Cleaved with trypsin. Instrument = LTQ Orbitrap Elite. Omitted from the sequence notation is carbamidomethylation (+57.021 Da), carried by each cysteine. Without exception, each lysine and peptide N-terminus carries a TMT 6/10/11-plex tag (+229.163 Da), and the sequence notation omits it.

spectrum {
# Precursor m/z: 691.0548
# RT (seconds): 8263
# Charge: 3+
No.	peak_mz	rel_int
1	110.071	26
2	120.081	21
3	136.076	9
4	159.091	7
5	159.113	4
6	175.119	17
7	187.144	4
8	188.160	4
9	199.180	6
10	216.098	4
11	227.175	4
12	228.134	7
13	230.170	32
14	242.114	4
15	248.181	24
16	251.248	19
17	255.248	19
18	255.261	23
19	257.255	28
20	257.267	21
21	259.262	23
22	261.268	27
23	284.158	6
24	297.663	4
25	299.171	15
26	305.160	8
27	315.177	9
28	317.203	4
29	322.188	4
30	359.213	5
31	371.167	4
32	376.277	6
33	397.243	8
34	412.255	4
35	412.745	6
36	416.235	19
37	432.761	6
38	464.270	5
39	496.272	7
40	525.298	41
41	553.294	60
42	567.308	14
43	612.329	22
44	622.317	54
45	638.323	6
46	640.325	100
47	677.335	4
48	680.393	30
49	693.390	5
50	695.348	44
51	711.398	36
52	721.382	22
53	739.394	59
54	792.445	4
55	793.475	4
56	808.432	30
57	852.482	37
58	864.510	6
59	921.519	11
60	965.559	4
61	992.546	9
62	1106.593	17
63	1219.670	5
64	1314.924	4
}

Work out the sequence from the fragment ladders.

Charge 3+ and m/z 691.0548 put the neutral mass of the precursor at 2070.143 Da.

Beginning at water plus a proton (19.018), read the y ions from the C-terminus:
y1 175.119: +156.101 = R
y2 322.188: +147.069 = F
y 638.323: +316.135 = a gap that fits C(+57.02) + R (order open)
y 695.348: +57.025 = G
y 808.432: +113.084 = L/I
y 921.519: +113.087 = L/I
y 992.546: +71.027 = A
y 1106.593: +114.047 = N
y 1219.670: +113.077 = L/I
Step from the last y ion to MH+: 851.48 = an unresolved gap

Beginning at a proton (1.007), read the b ions from the N-terminus:
b1 359.213: +358.206 = E with the terminal +229.16
b2 416.235: +57.022 = G
b3 553.294: +137.059 = H
b4 640.325: +87.031 = S
b5 739.394: +99.069 = V
b6 852.482: +113.088 = L/I
b7 965.559: +113.077 = L/I

Putting the steps together: EGHSVLLNALLG[gap 316.135]FR. This is not a full sequence. I and L are not distinguished.

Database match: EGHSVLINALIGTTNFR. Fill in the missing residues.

The gap of 316.135 is TTN, calculated 316.138.
The whole peptide comes to 2070.142 Da, against 2070.143 measured.

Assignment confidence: almost certain
Interpreted peaks:
175.119 → y1
322.188 → y2
638.323 → y5
695.348 → y6
808.432 → y7
921.519 → y8
992.546 → y9
1106.593 → y10
1219.670 → y11
359.213 → b1
416.235 → b2
553.294 → b3
640.325 → b4
739.394 → b5
852.482 → b6
965.559 → b7
305.160 → y2-NH3
677.335 → y6-H2O
622.317 → b4-H2O
721.382 → b5-H2O
567.308 → b9-NH3++
680.393 → b11-NH3++
525.298 → a3
612.329 → a4
711.398 → a5
199.180 → internal LI-CO
216.098 → internal TN
227.175 → internal LI
228.134 → internal IN
299.171 → internal INA
412.255 → internal LINA
110.071 → immonium H
120.081 → immonium F
230.170 → intact tag